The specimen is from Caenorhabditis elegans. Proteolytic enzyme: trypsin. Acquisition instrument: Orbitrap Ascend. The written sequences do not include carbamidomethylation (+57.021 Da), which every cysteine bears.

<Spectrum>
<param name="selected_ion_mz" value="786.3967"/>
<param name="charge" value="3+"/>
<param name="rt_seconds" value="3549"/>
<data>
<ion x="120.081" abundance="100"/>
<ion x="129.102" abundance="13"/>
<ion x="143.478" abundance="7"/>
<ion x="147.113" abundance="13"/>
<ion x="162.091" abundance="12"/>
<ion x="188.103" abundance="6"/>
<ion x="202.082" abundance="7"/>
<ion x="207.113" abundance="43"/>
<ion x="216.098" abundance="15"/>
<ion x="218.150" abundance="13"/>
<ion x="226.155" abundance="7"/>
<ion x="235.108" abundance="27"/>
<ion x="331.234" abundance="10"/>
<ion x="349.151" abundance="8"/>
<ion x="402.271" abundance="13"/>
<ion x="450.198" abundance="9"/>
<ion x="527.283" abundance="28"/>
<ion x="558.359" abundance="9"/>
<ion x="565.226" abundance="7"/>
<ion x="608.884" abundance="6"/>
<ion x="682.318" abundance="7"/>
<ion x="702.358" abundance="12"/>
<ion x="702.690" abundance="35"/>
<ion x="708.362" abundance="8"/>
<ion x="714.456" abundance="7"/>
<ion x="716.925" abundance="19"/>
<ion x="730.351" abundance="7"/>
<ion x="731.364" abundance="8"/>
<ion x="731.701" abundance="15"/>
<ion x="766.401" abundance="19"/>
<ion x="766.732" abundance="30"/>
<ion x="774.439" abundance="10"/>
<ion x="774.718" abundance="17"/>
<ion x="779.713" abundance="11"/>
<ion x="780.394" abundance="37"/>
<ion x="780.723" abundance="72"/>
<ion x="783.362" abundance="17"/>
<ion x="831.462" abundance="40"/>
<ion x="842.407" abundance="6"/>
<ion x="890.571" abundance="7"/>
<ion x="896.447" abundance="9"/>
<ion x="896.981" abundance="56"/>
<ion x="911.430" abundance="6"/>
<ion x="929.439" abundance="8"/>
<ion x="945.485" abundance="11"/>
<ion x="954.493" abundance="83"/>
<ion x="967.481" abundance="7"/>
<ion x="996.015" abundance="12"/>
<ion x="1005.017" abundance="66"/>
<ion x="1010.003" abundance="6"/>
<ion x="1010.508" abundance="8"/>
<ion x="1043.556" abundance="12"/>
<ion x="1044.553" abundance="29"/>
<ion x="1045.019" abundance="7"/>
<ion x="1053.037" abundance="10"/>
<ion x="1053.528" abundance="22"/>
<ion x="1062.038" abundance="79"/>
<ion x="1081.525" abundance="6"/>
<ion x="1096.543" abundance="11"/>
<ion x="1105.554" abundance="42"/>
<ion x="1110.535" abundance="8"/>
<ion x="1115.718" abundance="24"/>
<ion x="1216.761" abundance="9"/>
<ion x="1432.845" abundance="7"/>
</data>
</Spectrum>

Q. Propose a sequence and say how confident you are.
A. FSNTDMNDSETPKYLLVALAK 99%

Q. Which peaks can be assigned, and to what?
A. 147.113: y1+, 218.150: y2+, 331.234: y3+, 402.271: y4+, 890.571: y8+, 1115.718: y10+, 558.359: y10++, 1216.761: y11+, 608.884: y11++, 1432.845: y13+, 716.925: y13++, 774.439: y14++, 831.462: y15++, 896.981: y16++, 954.493: y17++, 1005.017: y18++, 1062.038: y19++, 708.362: y19+++, 1105.554: y20++, 235.108: b2+, 349.151: b3+, 450.198: b4+, 565.226: b5+, 129.102: y1-H2O+, 945.485: y17-H2O++, 996.015: y18-H2O++, 1053.037: y19-H2O++, 1053.528: y19-NH3++, 1096.543: y20-H2O++, 207.113: a2+, 780.394: precursor-H2O+++, 780.723: precursor-NH3+++, 188.103: int. NT-CO, 202.082: int. SN, 216.098: int. NT, 226.155: int. PK, 714.456: int. PKYLLV, 120.081: immonium F